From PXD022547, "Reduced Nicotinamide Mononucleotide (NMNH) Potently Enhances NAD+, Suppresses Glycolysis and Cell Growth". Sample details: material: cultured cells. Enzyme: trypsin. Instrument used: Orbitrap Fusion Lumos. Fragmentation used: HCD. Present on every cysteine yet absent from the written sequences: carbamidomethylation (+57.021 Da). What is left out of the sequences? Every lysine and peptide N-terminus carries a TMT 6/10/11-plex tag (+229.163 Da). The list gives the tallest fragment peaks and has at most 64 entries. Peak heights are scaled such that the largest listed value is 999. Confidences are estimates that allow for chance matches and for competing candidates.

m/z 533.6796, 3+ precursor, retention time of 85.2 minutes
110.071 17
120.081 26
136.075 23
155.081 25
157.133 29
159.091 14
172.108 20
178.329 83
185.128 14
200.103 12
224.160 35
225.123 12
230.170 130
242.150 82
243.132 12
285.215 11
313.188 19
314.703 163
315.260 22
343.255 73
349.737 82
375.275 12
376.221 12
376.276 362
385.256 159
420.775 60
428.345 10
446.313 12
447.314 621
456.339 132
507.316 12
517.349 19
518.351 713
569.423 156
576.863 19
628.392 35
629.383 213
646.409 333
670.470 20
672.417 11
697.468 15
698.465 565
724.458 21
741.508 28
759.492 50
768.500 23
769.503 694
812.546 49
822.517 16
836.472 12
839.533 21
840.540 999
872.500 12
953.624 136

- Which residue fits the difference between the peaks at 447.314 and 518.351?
  Between the peaks lies a gap of 71.037, matching alanine (A), for which the residue mass is 71.037.

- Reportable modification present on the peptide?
  The answer is no.

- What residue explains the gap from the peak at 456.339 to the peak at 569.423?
  Peak-to-peak difference 113.084; matches leucine or isoleucine (L/I), residue mass 113.084.

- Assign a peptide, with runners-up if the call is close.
  IILEAALQAAK (99%)

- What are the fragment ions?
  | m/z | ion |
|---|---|
| 157.133 | internal AL-CO |
| 172.108 | internal QA-CO |
| 185.128 | internal AL |
| 200.103 | internal QA |
| 224.160 | y2²⁺ |
| 225.123 | internal LE-H2O |
| 230.170 | whole tag |
| 242.150 | internal LQ |
| 243.132 | internal LE |
| 313.188 | internal ALQ |
| 315.260 | a1 |
| 343.255 | b1 |
| 376.276 | y1 |
| 428.345 | a2 |
| 447.314 | y2 |
| 456.339 | b2 |
| 518.351 | y3 |
| 569.423 | b3 |
| 629.383 | y4-NH3 |
| 646.409 | y4 |
| 670.470 | a4 |
| 698.465 | b4 |
| 741.508 | a5 |
| 759.492 | y5 |
| 769.503 | b5 |
| 812.546 | a6 |
| 840.540 | b6 |
| 953.624 | b7 |

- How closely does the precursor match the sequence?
  The calculated value is m/z 533.6797, and the resulting error is -0.2 ppm.